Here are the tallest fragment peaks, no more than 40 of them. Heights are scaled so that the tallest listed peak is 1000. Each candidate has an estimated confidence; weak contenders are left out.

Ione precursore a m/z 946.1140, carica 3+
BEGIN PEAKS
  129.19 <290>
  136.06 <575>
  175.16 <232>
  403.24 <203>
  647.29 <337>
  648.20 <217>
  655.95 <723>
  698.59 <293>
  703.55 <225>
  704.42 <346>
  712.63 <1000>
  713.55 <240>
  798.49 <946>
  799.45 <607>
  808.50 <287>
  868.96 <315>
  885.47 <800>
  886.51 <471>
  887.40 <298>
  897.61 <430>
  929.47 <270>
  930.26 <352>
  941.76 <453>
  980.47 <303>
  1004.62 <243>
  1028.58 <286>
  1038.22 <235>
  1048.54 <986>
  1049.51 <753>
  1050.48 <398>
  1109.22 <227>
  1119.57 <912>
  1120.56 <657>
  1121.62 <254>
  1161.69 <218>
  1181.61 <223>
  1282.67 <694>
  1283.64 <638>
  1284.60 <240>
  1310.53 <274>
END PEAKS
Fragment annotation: Y immonium = 136.06, y1 = 175.16, y3 = 403.24, b11^2 = 655.95, y12-H2O^2 = 698.59, b12-H2O^2 = 703.55, b12^2 = 712.63, y7 = 798.49, y7 iso1 = 799.45, y8 = 885.47, y8 iso1 = 886.51, y9 = 1048.54, y10 = 1119.57, y10 iso1 = 1120.56, y11 = 1282.67, y11 iso1 = 1283.64, b11 = 1310.53
Rank 1: NSDQAFRTEFNLMYAYSPLNAMPR 90%
Precursor mass error: +3.3 ppm; Cleavages seen: 9 of 23; Protein's organism: Mus musculus; Measured neutral mass: 2835.320 Da; Residues whose order the peaks leave open: N1-N11, P18-A21, M22-P23

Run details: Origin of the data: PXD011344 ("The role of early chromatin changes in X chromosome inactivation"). Sample organism: Mus musculus. Sample details: strain: TX1072 female embryonic stem cell line or derived clone; material: embryonic stem cell nuclear extract; extract: anti-FLAG immunoprecipitation, on-bead digest. The peptides result from digestion with trypsin. Precursors were fragmented using HCD; instrument: Orbitrap Fusion. Fragment m/z values are accurate only to about 0.5.